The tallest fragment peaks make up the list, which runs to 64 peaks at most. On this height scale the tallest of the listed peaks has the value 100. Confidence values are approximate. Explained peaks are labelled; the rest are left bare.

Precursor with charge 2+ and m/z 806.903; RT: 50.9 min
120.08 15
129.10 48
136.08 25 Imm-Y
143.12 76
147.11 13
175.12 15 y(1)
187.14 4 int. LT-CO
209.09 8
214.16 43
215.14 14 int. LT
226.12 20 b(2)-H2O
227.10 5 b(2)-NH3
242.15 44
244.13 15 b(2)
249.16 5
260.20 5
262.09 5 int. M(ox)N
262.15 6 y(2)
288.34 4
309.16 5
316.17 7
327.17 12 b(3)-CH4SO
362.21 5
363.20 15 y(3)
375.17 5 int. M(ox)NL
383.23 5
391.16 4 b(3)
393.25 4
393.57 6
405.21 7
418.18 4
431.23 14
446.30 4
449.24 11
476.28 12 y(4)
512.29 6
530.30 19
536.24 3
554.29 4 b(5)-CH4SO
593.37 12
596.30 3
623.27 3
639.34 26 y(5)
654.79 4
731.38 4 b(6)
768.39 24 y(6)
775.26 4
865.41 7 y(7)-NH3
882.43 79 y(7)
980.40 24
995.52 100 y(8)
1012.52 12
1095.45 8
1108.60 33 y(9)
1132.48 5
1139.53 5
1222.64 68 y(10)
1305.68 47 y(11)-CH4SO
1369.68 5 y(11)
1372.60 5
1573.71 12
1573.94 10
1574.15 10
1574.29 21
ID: DKM(ox)NLLNEYLTSR
Reliability: 0.99
Intensity explained: 52%; Bonds covered: 11 of 12; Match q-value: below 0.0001; From protein: Secreted protein (A0A5K4F4B1)

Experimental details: Sampled organism(s): Schistosoma mansoni. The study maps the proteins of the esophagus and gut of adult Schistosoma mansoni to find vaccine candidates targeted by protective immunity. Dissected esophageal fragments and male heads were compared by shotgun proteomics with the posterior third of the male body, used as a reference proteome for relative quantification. Experimental condition: material: esophageal fragment; time: adult, 45 days after mouse infection. The enzyme used for digestion was trypsin.